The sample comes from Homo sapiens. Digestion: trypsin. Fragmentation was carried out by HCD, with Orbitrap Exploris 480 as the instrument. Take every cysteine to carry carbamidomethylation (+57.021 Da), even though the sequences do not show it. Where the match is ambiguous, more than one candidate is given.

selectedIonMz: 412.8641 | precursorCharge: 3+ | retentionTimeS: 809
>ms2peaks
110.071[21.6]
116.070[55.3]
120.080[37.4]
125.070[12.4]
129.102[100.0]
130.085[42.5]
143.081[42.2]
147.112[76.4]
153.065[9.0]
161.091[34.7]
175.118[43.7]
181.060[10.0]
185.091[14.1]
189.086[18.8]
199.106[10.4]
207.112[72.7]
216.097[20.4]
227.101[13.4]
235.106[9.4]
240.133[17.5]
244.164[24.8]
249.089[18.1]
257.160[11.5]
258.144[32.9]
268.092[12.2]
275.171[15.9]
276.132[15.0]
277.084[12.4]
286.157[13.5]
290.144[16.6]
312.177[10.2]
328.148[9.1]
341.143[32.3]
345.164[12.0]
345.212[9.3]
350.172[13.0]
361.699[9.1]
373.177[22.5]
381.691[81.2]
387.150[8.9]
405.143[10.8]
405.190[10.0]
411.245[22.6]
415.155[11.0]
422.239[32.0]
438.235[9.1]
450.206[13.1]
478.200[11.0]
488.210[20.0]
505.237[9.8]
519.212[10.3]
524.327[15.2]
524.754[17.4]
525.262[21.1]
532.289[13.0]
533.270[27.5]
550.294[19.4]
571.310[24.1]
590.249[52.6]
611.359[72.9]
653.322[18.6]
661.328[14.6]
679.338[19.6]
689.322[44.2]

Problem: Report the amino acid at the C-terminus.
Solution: Lysine, K.

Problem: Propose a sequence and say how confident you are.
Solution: STPENHPETPK, confident

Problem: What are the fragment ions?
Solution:
110.071  imm(H)
129.102  y1-H2O
130.085  y1-NH3
147.112  y1
161.091  a2
189.086  b2
244.164  y2
258.144  a3
286.157  y5++
328.148  internal TPE
341.143  internal PEN
345.212  y3
350.172  y9+++
478.200  internal PENH
488.210  b9-H2O++
524.754  y9++
571.310  y5